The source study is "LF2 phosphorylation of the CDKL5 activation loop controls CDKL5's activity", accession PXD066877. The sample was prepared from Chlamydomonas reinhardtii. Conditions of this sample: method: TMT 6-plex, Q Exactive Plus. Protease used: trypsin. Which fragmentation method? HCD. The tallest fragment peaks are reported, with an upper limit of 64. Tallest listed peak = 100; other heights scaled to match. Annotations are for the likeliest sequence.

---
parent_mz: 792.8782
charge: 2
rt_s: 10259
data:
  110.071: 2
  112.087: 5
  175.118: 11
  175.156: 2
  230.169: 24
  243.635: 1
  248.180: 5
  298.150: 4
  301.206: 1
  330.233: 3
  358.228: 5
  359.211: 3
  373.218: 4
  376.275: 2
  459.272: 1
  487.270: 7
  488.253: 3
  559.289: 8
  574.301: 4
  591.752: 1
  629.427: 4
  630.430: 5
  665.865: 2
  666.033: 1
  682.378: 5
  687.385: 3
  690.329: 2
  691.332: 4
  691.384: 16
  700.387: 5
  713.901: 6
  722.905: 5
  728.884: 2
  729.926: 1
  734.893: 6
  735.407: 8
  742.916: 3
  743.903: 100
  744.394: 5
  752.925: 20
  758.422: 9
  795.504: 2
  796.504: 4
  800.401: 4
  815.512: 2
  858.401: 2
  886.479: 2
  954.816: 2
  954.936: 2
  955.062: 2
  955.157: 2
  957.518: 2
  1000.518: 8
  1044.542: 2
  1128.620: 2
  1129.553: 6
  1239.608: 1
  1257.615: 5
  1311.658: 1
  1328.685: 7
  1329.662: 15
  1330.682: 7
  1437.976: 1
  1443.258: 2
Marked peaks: y(1) +R = 175.12 | b(1) +(tmt)-Q = 358.23 | b(2) +E = 487.27 | b(3) +S = 574.30 | b(4) +L = 687.39 | b(5) +A = 758.42 | b(6) +Q = 886.48 | b(7) +A = 957.52 | b(8) +S = 1044.54 | y(9)-H3PO4 = 800.40 | y(11)-H3PO4 = 1000.52 | y(12)-H3PO4 = 1129.55 | a(1) = 330.23 | a(2) = 459.27 | imm(R-NH3) = 112.09 | cleaved tag = 230.17
Ranking:
1) (tmt)-QESLAQASGAAS(ph)R - likely, 70%
2) (tmt)-QESLAQAS(ph)GAASR - long shot, 15%
Protein match: Uncharacterized protein (CHLRE_16g682850v5, A0A2K3CUY1); Position in protein: 604-616; Taxon: Chlamydomonas reinhardtii; Neutral mass: 1583.742 Da